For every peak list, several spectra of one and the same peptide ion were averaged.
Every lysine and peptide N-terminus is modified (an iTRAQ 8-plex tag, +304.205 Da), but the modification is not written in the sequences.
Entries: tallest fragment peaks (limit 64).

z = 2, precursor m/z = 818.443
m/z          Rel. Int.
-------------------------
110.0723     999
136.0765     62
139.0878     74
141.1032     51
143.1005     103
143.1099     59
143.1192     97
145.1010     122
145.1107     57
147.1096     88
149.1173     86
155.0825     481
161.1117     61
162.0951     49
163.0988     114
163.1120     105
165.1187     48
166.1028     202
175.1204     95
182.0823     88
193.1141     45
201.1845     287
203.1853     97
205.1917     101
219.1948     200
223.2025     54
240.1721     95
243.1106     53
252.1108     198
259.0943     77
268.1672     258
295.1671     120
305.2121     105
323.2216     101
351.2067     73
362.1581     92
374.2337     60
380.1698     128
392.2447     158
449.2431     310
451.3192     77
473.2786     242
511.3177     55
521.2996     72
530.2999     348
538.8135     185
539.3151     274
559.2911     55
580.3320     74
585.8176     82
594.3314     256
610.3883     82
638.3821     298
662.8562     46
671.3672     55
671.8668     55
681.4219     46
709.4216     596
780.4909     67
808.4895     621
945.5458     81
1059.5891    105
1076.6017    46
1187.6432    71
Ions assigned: 182.0823 [y1], 295.1671 [y2], 449.2431 [y4], 392.2447 [b1], 539.3151 [b2], 638.3821 [b3], 709.4216 [b4], 808.4895 [b5], 945.5458 [b6], 473.2786 [b6++], 1059.5891 [b7], 530.2999 [b7++], 1187.6432 [b8], 594.3314 [b8++], 671.3672 [b10++], 521.2996 [b2-H2O], 585.8176 [b8-NH3++], 662.8562 [b10-NH3++], 511.3177 [a2], 610.3883 [a3], 681.4219 [a4], 780.4909 [a5], 155.0825 [internal PG], 243.1106 [internal NQ], 252.1108 [internal HN], 268.1672 [internal PGL], 380.1698 [internal HNQ], 110.0723 [immonium H], 136.0765 [immonium Y], 305.2121 [intact tag], 671.8668 [b10++ M+1]
Assignment: SFVAVHNQPGLY (near certain, 99%)
Modifications: only the fixed ones
Theoretical neutral mass: 1634.8723 Da
Bond coverage: 10 of 11
From protein: Outer membrane protein Slp (slp, P37194)
Location: 37-48
Protein's organism: Escherichia coli

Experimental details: The analysed material came from Escherichia coli. Ion dissociation was performed by HCD.